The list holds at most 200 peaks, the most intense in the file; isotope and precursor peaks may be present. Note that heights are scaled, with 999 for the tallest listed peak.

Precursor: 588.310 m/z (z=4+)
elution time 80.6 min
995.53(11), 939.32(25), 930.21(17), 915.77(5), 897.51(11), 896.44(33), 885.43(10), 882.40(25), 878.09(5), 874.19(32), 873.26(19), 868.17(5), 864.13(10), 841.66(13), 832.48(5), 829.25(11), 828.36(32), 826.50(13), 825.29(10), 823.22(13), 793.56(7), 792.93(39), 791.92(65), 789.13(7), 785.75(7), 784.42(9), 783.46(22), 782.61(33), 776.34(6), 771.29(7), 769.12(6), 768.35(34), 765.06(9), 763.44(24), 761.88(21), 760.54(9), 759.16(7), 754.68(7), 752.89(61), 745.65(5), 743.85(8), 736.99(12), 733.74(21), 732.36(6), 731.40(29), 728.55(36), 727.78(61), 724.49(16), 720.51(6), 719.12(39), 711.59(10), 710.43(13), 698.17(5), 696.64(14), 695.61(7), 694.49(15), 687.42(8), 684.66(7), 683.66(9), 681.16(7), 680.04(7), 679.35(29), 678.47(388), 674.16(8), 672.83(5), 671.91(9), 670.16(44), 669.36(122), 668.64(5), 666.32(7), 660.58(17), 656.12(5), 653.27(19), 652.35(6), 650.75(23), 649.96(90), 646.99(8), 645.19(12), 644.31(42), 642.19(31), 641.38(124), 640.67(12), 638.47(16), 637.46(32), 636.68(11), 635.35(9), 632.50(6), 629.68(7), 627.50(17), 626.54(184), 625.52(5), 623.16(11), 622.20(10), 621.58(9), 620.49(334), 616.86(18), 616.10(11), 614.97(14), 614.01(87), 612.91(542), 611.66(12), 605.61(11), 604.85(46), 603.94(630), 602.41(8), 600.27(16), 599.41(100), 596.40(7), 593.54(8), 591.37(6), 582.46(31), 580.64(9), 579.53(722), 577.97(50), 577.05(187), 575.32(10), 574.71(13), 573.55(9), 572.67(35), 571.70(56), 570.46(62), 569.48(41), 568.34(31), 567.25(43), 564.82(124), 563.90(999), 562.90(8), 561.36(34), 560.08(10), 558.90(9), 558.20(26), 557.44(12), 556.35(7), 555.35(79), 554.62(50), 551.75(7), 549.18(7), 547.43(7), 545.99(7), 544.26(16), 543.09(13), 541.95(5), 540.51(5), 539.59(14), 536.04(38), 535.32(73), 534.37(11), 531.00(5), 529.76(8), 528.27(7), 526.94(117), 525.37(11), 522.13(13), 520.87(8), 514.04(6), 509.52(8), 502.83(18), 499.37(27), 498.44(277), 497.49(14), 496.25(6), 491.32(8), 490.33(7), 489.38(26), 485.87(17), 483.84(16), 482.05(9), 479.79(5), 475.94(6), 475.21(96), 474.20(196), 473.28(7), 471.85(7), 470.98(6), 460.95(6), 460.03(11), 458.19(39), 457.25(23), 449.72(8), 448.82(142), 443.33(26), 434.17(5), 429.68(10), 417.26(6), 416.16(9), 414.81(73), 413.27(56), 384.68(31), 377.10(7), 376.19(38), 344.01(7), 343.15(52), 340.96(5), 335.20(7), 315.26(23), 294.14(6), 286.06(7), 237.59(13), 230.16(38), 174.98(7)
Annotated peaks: y(4) at 474.20; y(6) +GL at 644.31; y(7) +S at 731.40; y(8) +P at 828.36; y(12)++ at 563.90; y(13)++ +A at 599.41; y(14)++ +T at 649.96; y(15)++ +G at 678.47; y(17)++ +AV at 763.44; y(18)++ +G at 791.92; b(5) at 669.36; b(6) +V at 768.35; b(8) +GA at 896.44; b(8)++ at 448.82; b(9)++ +V at 498.44; b(10)++ +G at 526.94; b(12)++ +TA at 612.91; y(3)-H2O at 343.15; b(12)-H2O++ at 603.94; y(6) M+1 at 645.19; b(5) M+1 at 670.16; y(7) M+1 at 732.36; y(8) M+1 at 829.25; b(8) M+1 at 897.51
Match: (tmt)-GEPGVVGAVGTAGPSGPSGLP(ox)GER (0.70)

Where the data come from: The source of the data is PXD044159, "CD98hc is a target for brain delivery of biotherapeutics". Source species: Homo sapiens. Peptides were generated by digestion with trypsin. The spectra come from Orbitrap Fusion, and fragmentation was by CID. Fragments were measured at unit resolution, so match them within 0.5 m/z.